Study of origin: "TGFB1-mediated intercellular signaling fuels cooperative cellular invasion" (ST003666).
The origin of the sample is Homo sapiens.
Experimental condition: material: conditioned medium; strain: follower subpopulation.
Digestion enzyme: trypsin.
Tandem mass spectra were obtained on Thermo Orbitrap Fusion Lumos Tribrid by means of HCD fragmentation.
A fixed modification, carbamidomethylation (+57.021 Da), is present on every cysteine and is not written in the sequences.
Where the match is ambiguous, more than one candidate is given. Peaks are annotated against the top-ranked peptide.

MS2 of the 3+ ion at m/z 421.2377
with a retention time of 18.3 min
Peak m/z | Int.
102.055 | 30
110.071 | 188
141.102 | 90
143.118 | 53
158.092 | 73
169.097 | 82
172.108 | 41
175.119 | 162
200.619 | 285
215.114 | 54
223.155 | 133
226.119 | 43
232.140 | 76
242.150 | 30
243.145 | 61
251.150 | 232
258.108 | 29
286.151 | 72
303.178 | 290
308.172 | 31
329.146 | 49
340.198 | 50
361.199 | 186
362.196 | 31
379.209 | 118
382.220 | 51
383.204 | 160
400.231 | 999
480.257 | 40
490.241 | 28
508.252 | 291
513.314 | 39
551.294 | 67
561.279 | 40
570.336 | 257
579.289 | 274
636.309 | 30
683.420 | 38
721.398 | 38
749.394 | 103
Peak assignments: y1 (175.119), y2 (232.140), y3 (303.178), y4 (400.231), y4++ (200.619), y5 (513.314), y6 (570.336), y7 (683.420), b2 (251.150), b3 (379.209), b4 (508.252), b5 (579.289), b7 (749.394), y1-NH3 (158.092), y2-NH3 (215.114), y3-NH3 (286.151), y4-H2O (382.220), y4-NH3 (383.204), b3-H2O (361.199), b4-H2O (490.241), b5-H2O (561.279), a2 (223.155), a4 (480.257), a5 (551.294), a7 (721.398), internal PA-CO (141.102), internal PA (169.097), internal PAG (226.119), internal LQ (242.150), internal QE (258.108), internal QEA (329.146), immonium E (102.055), immonium H (110.071)
Plausible peptides:
1) HLQEALGLPAGR, 99%
Modifications: none | Elemental formula: C55H92N18O16 | Bond coverage: 10 of 11 | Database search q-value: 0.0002 | From protein: C-type lectin domain family 11 member A (CLEC11A, Q9Y240) | Location: 50-61 | Stretches of unproven order: H1-L2